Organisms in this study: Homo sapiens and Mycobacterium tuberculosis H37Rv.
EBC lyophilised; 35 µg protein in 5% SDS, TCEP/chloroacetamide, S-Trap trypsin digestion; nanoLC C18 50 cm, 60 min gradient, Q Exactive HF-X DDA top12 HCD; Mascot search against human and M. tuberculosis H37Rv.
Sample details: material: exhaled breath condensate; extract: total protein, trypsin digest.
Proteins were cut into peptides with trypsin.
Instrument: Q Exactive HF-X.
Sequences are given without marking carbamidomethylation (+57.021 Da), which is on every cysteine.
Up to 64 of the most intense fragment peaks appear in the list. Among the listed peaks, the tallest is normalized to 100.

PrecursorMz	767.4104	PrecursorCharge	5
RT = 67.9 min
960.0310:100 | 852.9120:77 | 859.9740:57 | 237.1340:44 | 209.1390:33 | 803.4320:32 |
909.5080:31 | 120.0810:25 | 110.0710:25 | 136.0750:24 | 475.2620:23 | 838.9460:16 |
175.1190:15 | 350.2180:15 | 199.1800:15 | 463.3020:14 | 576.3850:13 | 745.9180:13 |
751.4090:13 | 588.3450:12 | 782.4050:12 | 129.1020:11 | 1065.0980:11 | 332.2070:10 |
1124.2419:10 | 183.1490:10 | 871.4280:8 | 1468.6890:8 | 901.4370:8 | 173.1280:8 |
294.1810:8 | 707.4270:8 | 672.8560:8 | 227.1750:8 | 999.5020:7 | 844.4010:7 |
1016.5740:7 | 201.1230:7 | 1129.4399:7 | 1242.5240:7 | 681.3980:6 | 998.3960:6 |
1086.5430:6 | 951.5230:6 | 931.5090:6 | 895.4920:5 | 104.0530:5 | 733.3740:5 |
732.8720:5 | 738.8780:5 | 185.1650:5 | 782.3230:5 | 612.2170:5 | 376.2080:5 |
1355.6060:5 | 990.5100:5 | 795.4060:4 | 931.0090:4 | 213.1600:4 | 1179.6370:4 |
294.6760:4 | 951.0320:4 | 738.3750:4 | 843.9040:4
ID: HVIILMTDGLHNMGGDPITVIDEIRDLLYIGKDR
ID confidence: secure, 99%
PTMs: none
Calculated monoisotopic mass: 3832.0016 Da
Precursor error: +3.7 ppm
Cleavages seen: 21 of 33
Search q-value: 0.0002
Source protein: Complement factor B (CFB, P00751)
Location: 382-415
Species: Homo sapiens
Measured neutral mass: 3832.016 Da
Order not fixed by the main ion series: H1-V2, T7-N12, I24-L27, G31-D33
Ion assignments:
y16++: 960.0310
b16++: 852.9120
y14++: 859.9740
b2: 237.1340
a2: 209.1390
y13++: 803.4320
y15++: 909.5080
imm H: 110.0710
imm Y: 136.0750
y4: 475.2620
y1: 175.1190
b3: 350.2180
int(II-CO): 199.1800
b4: 463.3020
b5: 576.3850
y12++: 745.9180
y6: 751.4090
y5: 588.3450
y18++: 1065.0980
b3-H2O: 332.2070
y30+++: 1124.2419
b17++: 901.4370
int(TV-CO): 173.1280
b6: 707.4270
b12++: 672.8560
int(II): 227.1750
b19-H2O++: 999.5020
b16-NH3++: 844.4010
y17++: 1016.5740
int(TV): 201.1230
y11++: 681.3980
y29+++: 1086.5430
y16-NH3++: 951.5230
imm M: 104.0530
b13++ isotope: 738.8780
int(VI-CO): 185.1650
y6++: 376.2080
b27+++: 990.5100
b15++: 795.4060
int(VI): 213.1600
y21++: 1179.6370
y5++: 294.6760
y16-H2O++: 951.0320
b13++: 738.3750
b16-H2O++: 843.9040